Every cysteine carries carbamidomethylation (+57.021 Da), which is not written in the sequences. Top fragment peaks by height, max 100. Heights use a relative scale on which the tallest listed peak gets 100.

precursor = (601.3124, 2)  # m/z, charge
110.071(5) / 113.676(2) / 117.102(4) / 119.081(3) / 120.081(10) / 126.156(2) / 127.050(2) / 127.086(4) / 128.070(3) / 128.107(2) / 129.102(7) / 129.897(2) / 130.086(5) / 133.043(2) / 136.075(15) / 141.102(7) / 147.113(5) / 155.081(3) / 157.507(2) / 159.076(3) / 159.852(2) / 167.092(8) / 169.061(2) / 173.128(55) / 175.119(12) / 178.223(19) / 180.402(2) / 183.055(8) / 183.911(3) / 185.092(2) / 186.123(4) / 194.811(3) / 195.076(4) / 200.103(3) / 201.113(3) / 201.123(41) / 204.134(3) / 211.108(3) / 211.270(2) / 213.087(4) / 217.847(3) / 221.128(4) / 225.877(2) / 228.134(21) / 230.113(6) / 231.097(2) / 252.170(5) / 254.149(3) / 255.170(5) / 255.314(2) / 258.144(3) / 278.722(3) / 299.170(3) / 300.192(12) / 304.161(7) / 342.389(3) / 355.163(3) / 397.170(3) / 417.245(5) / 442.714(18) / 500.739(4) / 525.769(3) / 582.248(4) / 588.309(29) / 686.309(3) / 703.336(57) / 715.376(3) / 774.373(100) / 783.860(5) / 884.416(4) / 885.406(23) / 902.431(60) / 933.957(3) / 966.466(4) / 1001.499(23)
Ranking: {"SLVQAN[Deamidated]GNIER": "near certain"}
Modified residues: deamidation on N6 | Molecular formula: C49H84N16O19 | Precursor mass error: +0.3 ppm | Bonds covered: 8 of 10 | Observed mass: 1200.610 Da | Order taken from the database: S1-L2, G7-N8
Fragment ions: y7+ = 774.373 | y8+ = 902.431 | y6+ = 703.336 | a2+ = 173.128 | b2+ = 201.123 | y5+ = 588.309 | y8-NH3+ = 885.406 | y9+ = 1001.499 | internal VQ = 228.134 | y8-H2O++ = 442.714 | y1+ = 175.119 | b3+ = 300.192 | y2+ = 304.161 | y3+ = 417.245 | y8-H2O+ = 884.416 | y6-NH3+ = 686.309 | internal VQA = 299.170 | internal QA = 200.103

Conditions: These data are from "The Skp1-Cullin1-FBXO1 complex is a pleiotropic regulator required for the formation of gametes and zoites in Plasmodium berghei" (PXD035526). Material from Plasmodium berghei anka was analysed. Sample conditions: strain: ANKA; extract: anti-HA co-immunoprecipitation.